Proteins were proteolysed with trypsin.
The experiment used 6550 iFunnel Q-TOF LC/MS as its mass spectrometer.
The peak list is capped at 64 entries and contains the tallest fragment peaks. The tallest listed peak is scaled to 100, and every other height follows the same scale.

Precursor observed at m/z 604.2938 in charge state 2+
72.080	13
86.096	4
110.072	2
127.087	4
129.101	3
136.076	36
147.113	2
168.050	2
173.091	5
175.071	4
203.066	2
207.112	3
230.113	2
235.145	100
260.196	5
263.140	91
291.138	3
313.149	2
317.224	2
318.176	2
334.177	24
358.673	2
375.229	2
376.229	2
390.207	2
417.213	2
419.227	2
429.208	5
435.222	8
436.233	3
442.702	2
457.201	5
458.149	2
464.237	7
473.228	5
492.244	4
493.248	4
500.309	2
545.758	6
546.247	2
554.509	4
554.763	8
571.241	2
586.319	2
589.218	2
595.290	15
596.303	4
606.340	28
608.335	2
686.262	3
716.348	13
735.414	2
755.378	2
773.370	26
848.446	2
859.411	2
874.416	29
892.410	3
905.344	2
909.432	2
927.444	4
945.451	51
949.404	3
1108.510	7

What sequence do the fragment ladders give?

The precursor, m/z 604.2938 with charge state 2+, has neutral mass 1206.573 Da.

From a start of water plus a proton (19.018), the y ions read from the C-terminal end:
y1 147.113: +128.095 = K
y2 260.196: +113.083 = L/I
y3 375.229: +115.033 = D
y ion 716.348: +341.119 = an unresolved gap
y ion 773.370: +57.022 = G
y ion 874.416: +101.046 = T
y ion 945.451: +71.035 = A
y ion 1108.510: +163.059 = Y
Last y ion to whole peptide (MH+): 99.07 = V

Reading the b ions from the N-terminus, with a proton (1.007) as the start:
b2 263.140: +262.133 = tentatively V + Y, order unknown
b3 334.177: +71.037 = A
b4 435.222: +101.045 = T
b5 492.244: +57.022 = G

That gives VYATG<341.119>DLK; these steps do not settle the rest. L is written for L/I.

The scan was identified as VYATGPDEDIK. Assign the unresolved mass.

- PDE: calculated 341.122, observed 341.119
Whole peptide: calculated 1206.577 Da, measured 1206.573.

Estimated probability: 99%
Annotated peaks: imm V at 72.080, imm L/I at 86.096, y1-H2O at 129.101, imm Y at 136.076, y1 at 147.113, internal AT at 173.091, internal ATG at 230.113, a2 at 235.145, y2 at 260.196, b2 at 263.140, b3 at 334.177, y6 2+ at 358.673, y3 at 375.229, b4-H2O at 417.213, b4 at 435.222, y9 2+ at 473.228, b5 at 492.244, y10-H2O 2+ at 545.758, y10-NH3 2+ at 546.247, y10 2+ at 554.763, p-H2O 2+ at 595.290, y6 at 716.348, y7 at 773.370, y8 at 874.416, y9-H2O at 927.444, y9 at 945.451, y10 at 1108.510